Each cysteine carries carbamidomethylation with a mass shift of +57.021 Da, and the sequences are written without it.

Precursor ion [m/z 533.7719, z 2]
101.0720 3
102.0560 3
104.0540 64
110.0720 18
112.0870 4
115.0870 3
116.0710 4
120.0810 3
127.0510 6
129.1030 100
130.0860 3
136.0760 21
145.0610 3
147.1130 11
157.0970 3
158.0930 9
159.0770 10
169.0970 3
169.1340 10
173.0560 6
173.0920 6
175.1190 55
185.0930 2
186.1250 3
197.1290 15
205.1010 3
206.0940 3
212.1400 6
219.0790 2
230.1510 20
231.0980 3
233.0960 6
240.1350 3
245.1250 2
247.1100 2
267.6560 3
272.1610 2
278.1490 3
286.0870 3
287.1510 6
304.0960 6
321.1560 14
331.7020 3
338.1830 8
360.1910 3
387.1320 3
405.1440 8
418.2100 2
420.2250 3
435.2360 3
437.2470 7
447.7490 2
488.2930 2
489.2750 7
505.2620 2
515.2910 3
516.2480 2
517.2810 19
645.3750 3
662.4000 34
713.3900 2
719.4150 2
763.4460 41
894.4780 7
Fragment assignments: imm M (104.05), y1+ (175.12), y6+ (763.45), y5+ (662.40), imm Y (136.08), int TK (230.15), y4-NH3+ (517.28), int PV (197.13), y2-NH3+ (321.16), int PV-CO (169.13), y1-NH3+ (158.09), b4+ (405.14), y2+ (338.18), y7+ (894.48), y3+ (437.25), int MT (233.10), int TK-H2O (212.14), b2+ (173.06), b3+ (304.10), imm R-NH3 (112.09), int MT-CO (205.10), a2+ (145.06), int PVY (360.19), b3-H2O+ (286.09), y5++ (331.70), y3-NH3+ (420.23), y5-NH3+ (645.38), b4-H2O+ (387.13), y4++ (267.66), y7++ (447.75), y8++ (505.26)
Leading candidate: GDMTKPVYR (99%)
Mods: none
Chemical formula: C46H75N13O14S
Monoisotopic mass: 1065.5277 Da
Matched intensity: 63%
From protein: Large ribosomal subunit protein mL38 (mrpl35, Q7RXV8)
Protein positions: 189-197
Stretches of unproven order: none

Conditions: The material is from Neurospora crassa. Sample conditions: strain: FGSC 2489; genotype: wild type; medium: Vogel's salts, pre-grown on 2% sucrose; treatment: D-xylose; dose: 2 mM; time: 2 minute. Digested with trypsin. Instrument for these spectra: Q Exactive.